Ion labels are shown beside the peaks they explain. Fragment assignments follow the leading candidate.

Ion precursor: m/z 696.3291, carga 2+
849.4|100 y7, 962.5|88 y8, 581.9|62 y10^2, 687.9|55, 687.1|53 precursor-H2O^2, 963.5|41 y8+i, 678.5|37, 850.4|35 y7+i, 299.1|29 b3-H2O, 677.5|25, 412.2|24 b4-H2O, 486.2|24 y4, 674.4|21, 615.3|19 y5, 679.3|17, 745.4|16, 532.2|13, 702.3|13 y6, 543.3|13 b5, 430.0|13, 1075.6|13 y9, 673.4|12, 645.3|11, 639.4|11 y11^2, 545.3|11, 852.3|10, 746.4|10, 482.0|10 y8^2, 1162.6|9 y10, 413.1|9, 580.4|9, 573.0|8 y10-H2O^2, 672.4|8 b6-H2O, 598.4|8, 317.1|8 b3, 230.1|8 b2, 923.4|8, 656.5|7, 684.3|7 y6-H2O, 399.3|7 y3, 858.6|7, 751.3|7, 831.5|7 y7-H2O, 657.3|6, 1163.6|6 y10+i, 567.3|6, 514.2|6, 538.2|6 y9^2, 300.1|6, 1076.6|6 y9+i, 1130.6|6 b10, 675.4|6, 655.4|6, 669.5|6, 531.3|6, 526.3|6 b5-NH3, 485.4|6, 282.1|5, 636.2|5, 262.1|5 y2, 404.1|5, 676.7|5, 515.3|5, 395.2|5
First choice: NDSILFSESHSR
Confidence: 0.99
Precursor error: -2.9 ppm; Matched intensity: 62%; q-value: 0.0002; Order taken from the database: S11-R12

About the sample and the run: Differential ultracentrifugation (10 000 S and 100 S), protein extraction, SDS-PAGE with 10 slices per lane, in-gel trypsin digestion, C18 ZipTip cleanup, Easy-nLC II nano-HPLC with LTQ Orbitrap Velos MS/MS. Proteolysis was carried out with trypsin. Which instrument and fragmentation? LTQ Orbitrap Velos and CID. Fragments were measured at unit resolution, so match them within 0.5 m/z.